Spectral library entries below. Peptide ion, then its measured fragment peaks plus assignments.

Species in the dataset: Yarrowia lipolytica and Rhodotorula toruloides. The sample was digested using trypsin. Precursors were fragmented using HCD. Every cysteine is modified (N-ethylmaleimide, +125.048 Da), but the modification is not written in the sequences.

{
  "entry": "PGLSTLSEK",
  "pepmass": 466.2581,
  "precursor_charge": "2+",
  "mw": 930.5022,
  "mz": [110.0703, 111.3966, 120.0801, 126.0913, 127.0855, 129.1014, 130.0852, 136.0755, 138.7380, 143.1170, 147.1118, 149.5409, 155.0692, 155.0806, 157.1327, 162.3818, 169.1319, 173.1280, 175.1186, 178.3197, 185.1274, 207.2397, 229.2355, 240.1329, 242.1488, 248.1592, 258.1437, 260.1965, 268.1653, 276.1612, 320.1714, 327.2397, 355.1961, 363.1867, 395.1699, 405.2095, 446.2658, 448.2362, 449.2289, 456.2424, 456.7450, 457.2504, 476.2709, 551.3177, 569.3198, 575.3127, 576.3157, 607.6432, 625.3986, 664.3509, 689.4014, 745.4196, 746.4220, 777.4364, 778.4493, 816.4510, 817.4607, 834.4556],
  "int": [59, 14, 41, 40, 70, 134, 73, 55, 20, 93, 131, 19, 32, 422, 166, 22, 21, 20, 57, 117, 137, 26, 22, 34, 135, 36, 36, 75, 133, 39, 32, 39, 29, 146, 31, 38, 40, 95, 64, 37, 42, 131, 49, 31, 29, 236, 283, 30, 32, 426, 33, 116, 386, 316, 40, 104, 200, 1000],
  "assignment": ["", "", "", "", "a2", "y1-H2O", "y1-NH3", "", "", "", "y1", "", "", "b2", "", "", "", "", "", "", "", "", "", "", "", "", "y2-H2O", "", "b3", "", "", "", "b4", "y3", "", "", "", "", "", "b5", "", "precursor-H2O 2+", "y4", "b6-H2O", "b6", "", "", "", "", "y6", "", "", "", "y7", "", "y8-H2O", "", "y8"]
}
Confidence: 0.99